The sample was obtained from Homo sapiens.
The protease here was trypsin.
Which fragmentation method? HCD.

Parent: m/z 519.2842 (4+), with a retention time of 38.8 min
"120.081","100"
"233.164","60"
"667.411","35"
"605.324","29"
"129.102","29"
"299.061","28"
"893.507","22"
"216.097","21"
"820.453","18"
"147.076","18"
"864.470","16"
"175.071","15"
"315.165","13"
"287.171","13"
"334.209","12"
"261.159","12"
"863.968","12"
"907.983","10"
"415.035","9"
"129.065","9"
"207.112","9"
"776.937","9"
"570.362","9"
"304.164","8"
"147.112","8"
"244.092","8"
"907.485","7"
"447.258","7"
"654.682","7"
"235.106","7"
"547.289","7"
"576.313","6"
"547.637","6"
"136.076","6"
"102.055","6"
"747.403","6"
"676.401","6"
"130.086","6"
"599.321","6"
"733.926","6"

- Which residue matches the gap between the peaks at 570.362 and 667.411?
  Peak-to-peak difference 97.049; matches proline (P), residue mass 97.053.

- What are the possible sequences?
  {"LFSSSSNTTKKPEPPVNLK": "99%"}

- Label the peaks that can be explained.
  120.081 Imm-F; 233.164 a2; 667.411 y6; 605.324 y17^3+; 129.102 y1-H2O; 893.507 y8; 216.097 internal NT; 820.453 y15^2+; 147.076 internal SS-CO; 864.470 y16^2+ iso1; 175.071 internal SS; 334.209 y6^2+; 261.159 b2; 863.968 y16^2+; 907.983 y17^2+ iso1; 207.112 internal FS-CO; 776.937 y14^2+; 570.362 y5; 147.112 y1; 907.485 y17^2+; 447.258 y8^2+; 235.106 internal FS; 576.313 y16^3+; 102.055 Imm-E; 676.401 y12^2+; 130.086 y1-NH3

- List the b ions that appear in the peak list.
  b2.

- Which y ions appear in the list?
  y1, y5, y6, y8, y12, y14, y15, y16 and y17.